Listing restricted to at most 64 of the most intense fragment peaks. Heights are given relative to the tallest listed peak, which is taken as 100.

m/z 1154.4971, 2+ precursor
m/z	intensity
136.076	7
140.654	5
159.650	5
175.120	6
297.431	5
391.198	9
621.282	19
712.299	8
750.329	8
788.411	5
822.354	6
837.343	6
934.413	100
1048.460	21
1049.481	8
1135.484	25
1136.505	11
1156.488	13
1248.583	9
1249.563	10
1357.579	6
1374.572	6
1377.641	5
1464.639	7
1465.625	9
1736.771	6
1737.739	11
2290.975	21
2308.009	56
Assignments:
mz,ion
175.120,y1 +R
391.198,y3 +SE
621.282,y5 +TE
750.329,y6 +E
837.343,y7 +S
934.413,y8 +P
1048.460,y9 +N
1135.484,y10 +S
1248.583,y11 +L
1464.639,y13 +SE
1736.771,y16 +GTN
1374.572,b13
712.299,b7-H2O
1156.488,b11-NH3
1357.579,b13-NH3
136.076,Y immonium
Possible peptides:
  YTSGYGTNSELSNPSETESER [0.99]
Mods: none; Formula: C94H142N26O42; Calculated monoisotopic mass: 2306.9775 Da; Mass error: +0.9 ppm; Matched intensity: 62%; From protein: RNA-binding protein FXR1 (FXR1, P51114); Position in protein: 395-415; Taxon: Homo sapiens; Precursor neutral mass: 2306.980 Da; Specificity: one end was not made by the enzyme

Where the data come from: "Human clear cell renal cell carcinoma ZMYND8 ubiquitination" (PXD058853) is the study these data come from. Organism of origin: Homo sapiens. Conditions of this sample: strain: HEK293T; material: cell lysate immunoprecipitate; genotype: overexpression of tagged ZMYND8, ubiquitin and SPOP. The proteins were cleaved with trypsin. The peptides were measured on LTQ Orbitrap Elite. Charge deconvolution was applied to those fragments whose charge was readable.